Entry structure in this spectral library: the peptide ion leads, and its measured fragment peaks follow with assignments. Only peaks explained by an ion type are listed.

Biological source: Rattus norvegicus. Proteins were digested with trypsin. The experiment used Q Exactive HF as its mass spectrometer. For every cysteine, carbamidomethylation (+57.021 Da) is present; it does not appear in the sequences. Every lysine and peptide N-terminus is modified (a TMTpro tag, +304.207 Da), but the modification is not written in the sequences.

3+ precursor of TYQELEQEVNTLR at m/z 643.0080
136.076 (I=167) (immonium Y)
175.119 (I=162) (y1)
197.128 (I=40) (internal TL-H2O)
215.139 (I=65) (internal TL)
240.098 (I=102) (internal QE-H2O)
243.134 (I=43) (internal EL)
258.108 (I=101) (internal QE)
288.203 (I=42) (y2)
292.129 (I=32) (internal YQ)
305.215 (I=47) (tag ion)
389.251 (I=76) (y3)
406.262 (I=283) (b1)
486.267 (I=46) (y4-NH3)
503.294 (I=225) (y4)
541.331 (I=49) (a2)
551.315 (I=48) (b2-H2O)
569.325 (I=411) (b2)
602.362 (I=334) (y5)
669.389 (I=54) (a3)
697.384 (I=518) (b3)
713.395 (I=39) (y6-H2O)
731.405 (I=342) (y6)
798.431 (I=136) (a4)
809.399 (I=55) (b4-NH3)
826.426 (I=1000) (b4)
841.452 (I=108) (y7-H2O)
842.436 (I=170) (y7-NH3)
859.463 (I=515) (y7)
911.516 (I=30) (a5)
939.510 (I=154) (b5)
970.495 (I=97) (y8-H2O)
971.483 (I=64) (y8-NH3)
988.506 (I=448) (y8)
1068.554 (I=116) (b6)
1101.590 (I=122) (y9)
1212.619 (I=31) (y10-H2O)
1230.633 (I=57) (y10)
Certainty: 99%

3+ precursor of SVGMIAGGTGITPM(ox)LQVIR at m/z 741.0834
175.119 (I=106) (y1)
245.096 (I=41) (internal PM(ox))
272.161 (I=39) (internal TGI)
305.215 (I=40) (tag ion)
387.272 (I=38) (y3)
392.247 (I=47) (b1)
491.315 (I=51) (b2)
515.330 (I=49) (y4)
535.304 (I=38) (y9-NH3++)
548.337 (I=285) (b3)
628.414 (I=85) (y5)
651.383 (I=110) (a4)
679.377 (I=1000) (b4)
711.453 (I=43) (y6-CH4SO)
764.467 (I=63) (a5)
775.452 (I=42) (y6)
792.461 (I=573) (b5)
808.504 (I=604) (y7-CH4SO)
863.499 (I=357) (b6)
872.503 (I=565) (y7)
909.552 (I=352) (y8-CH4SO)
920.520 (I=169) (b7)
973.551 (I=327) (y8)
977.543 (I=78) (b8)
1022.636 (I=99) (y9-CH4SO)
1079.660 (I=202) (y10-CH4SO)
1086.635 (I=62) (y9)
1117.601 (I=82) (b10-H2O)
1135.610 (I=98) (b10)
1143.657 (I=120) (y10)
1237.732 (I=38) (y12-CH4SO)
1294.749 (I=121) (y13-CH4SO)
1358.748 (I=44) (y13)
1365.786 (I=57) (y14-CH4SO)
Certainty: 99%

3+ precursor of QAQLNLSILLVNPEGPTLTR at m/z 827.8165
173.128 (I=22) (internal LS-CO)
175.119 (I=53) (y1)
183.113 (I=22) (internal LS-H2O)
199.180 (I=38) (internal IL-CO)
200.139 (I=24) (internal LN-CO)
201.123 (I=33) (internal LS)
227.175 (I=53) (internal IL)
228.134 (I=109) (internal LN)
276.167 (I=33) (y2)
314.207 (I=25) (internal LSI)
433.273 (I=134) (b1)
504.310 (I=159) (b2)
604.374 (I=21) (a3)
627.346 (I=42) (y6-NH3)
632.369 (I=730) (b3)
644.372 (I=317) (y6)
717.458 (I=23) (a4)
728.426 (I=23) (b4-NH3)
745.453 (I=583) (b4)
755.403 (I=29) (y7-H2O)
773.416 (I=66) (y7)
831.500 (I=42) (a5)
842.469 (I=33) (b5-NH3)
852.457 (I=28) (y8-H2O)
853.443 (I=61) (y8-NH3)
859.495 (I=680) (b5)
870.467 (I=939) (y8)
944.584 (I=33) (a6)
967.485 (I=108) (y9-NH3)
972.579 (I=646) (b6)
984.510 (I=651) (y9)
1041.600 (I=1000) (b7-H2O)
1059.611 (I=421) (b7)
1083.579 (I=539) (y10)
1154.684 (I=270) (b8-H2O)
1172.694 (I=158) (b8)
1179.636 (I=20) (y11-NH3)
1196.663 (I=316) (y11)
1285.780 (I=94) (b9)
1309.748 (I=243) (y12)
1422.831 (I=58) (y13)
1509.864 (I=67) (y14)
Certainty: 99%

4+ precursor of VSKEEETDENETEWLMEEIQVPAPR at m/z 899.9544
159.092 (I=344) (immonium W)
175.119 (I=28) (y1)
255.145 (I=56) (y2-NH3)
259.092 (I=25) (internal EE)
261.090 (I=39) (internal ME)
272.172 (I=53) (y2)
390.133 (I=32) (internal MEE)
404.283 (I=43) (b1)
423.235 (I=25) (y4-NH3)
440.262 (I=360) (y4)
539.330 (I=145) (y5)
667.389 (I=176) (y6)
780.473 (I=151) (y7)
909.515 (I=145) (y8)
923.616 (I=25) (b3)
1038.559 (I=206) (y9)
1052.660 (I=53) (b4)
1169.598 (I=311) (y10)
1181.702 (I=83) (b5)
1282.683 (I=93) (y11)
1310.745 (I=142) (b6)
1411.792 (I=108) (b7)
1468.761 (I=43) (y12)
1508.809 (I=25) (b8-H2O)
1526.820 (I=242) (b8)
1627.868 (I=36) (a9)
1637.852 (I=20) (b9-H2O)
1655.862 (I=262) (b9)
1751.883 (I=31) (b10-H2O)
1769.905 (I=189) (b10)
1870.950 (I=41) (a11)
1880.934 (I=38) (b11-H2O)
1898.947 (I=388) (b11)
1981.983 (I=149) (b12-H2O)
1999.994 (I=207) (b12)
2101.043 (I=82) (a13)
2111.024 (I=324) (b13-H2O)
2129.038 (I=1000) (b13)
2287.122 (I=85) (a14)
2297.098 (I=33) (b14-H2O)
2315.118 (I=295) (b14)
2410.185 (I=23) (b15-H2O)
2428.202 (I=104) (b15)
2817.334 (I=20) (b18)
Certainty: 99%

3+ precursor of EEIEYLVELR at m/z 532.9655
136.076 (I=928) (immonium Y)
158.092 (I=79) (y1-NH3)
175.119 (I=226) (y1)
185.165 (I=57) (internal LV-CO)
213.160 (I=35) (internal LV)
215.139 (I=60) (internal EI-CO)
229.118 (I=53) (internal VE)
243.134 (I=66) (internal EI)
249.160 (I=92) (internal YL-CO)
271.176 (I=84) (y2-NH3)
277.155 (I=59) (internal YL)
288.203 (I=404) (y2)
305.214 (I=104) (tag ion)
342.201 (I=32) (internal LVE)
400.219 (I=31) (y3-NH3)
406.262 (I=50) (a1)
417.246 (I=255) (y3)
434.257 (I=603) (b1)
499.287 (I=29) (y4-NH3)
516.314 (I=688) (y4)
535.305 (I=146) (a2)
563.299 (I=1000) (b2)
629.399 (I=559) (y5)
648.388 (I=115) (a3)
676.384 (I=442) (b3)
777.431 (I=104) (a4)
792.461 (I=610) (y6)
805.426 (I=895) (b4)
903.494 (I=96) (y7-H2O)
921.503 (I=250) (y7)
940.495 (I=50) (a5)
968.489 (I=185) (b5)
Certainty: 99%